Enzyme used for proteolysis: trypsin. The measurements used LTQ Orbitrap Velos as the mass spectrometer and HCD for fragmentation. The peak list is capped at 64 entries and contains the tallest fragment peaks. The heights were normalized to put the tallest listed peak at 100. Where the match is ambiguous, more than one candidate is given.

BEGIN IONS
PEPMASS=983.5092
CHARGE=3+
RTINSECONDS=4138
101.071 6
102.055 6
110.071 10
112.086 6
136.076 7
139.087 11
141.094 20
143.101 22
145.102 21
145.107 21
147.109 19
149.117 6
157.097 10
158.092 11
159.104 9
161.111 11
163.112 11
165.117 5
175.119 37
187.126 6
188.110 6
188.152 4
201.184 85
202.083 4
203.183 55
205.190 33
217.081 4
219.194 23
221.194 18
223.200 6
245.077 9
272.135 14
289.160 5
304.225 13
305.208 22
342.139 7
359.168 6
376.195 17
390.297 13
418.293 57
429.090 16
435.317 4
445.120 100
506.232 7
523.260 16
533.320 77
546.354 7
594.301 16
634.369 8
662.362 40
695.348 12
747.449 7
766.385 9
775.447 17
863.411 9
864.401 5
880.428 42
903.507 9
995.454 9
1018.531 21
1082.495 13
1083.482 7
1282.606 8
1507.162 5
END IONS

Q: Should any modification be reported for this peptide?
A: Yes, it bears an iTRAQ 8-plex tag on the N-terminus and an iTRAQ 8-plex tag on K7.

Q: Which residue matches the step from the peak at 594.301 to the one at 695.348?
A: The separation is 101.047, consistent with threonine (T) at residue mass 101.048.

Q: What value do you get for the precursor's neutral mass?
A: Result 2947.506 Da; calc: (m/z − 1.00728) × 3.

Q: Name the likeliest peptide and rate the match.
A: (itraq8)-LDELQDK(itraq8)SESLSDNATAFSNR
Confidence: 99%

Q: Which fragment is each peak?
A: [(175.119, "y1"), (289.160, "y2"), (376.195, "y3"), (523.260, "y4"), (594.301, "y5"), (695.348, "y6"), (766.385, "y7"), (880.428, "y8"), (995.454, "y9"), (1082.495, "y10"), (1282.606, "y12"), (418.293, "b1"), (533.320, "b2"), (662.362, "b3"), (775.447, "b4"), (903.507, "b5"), (1018.531, "b6"), (158.092, "y1-NH3"), (272.135, "y2-NH3"), (359.168, "y3-NH3"), (506.232, "y4-NH3"), (863.411, "y8-NH3"), (390.297, "a1"), (634.369, "a3"), (747.449, "a4"), (202.083, "internal-SN"), (217.081, "internal-SE"), (245.077, "internal-DE"), (101.071, "imm. Q"), (102.055, "imm. E"), (112.086, "imm. R-NH3"), (305.208, "intact tag"), (864.401, "y8-NH3 isotope"), (1083.482, "y10 isotope")]

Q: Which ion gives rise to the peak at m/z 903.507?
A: The identity of the m/z 903.507 peak is b5: the first 5 residues (LDELQ), charge 1+.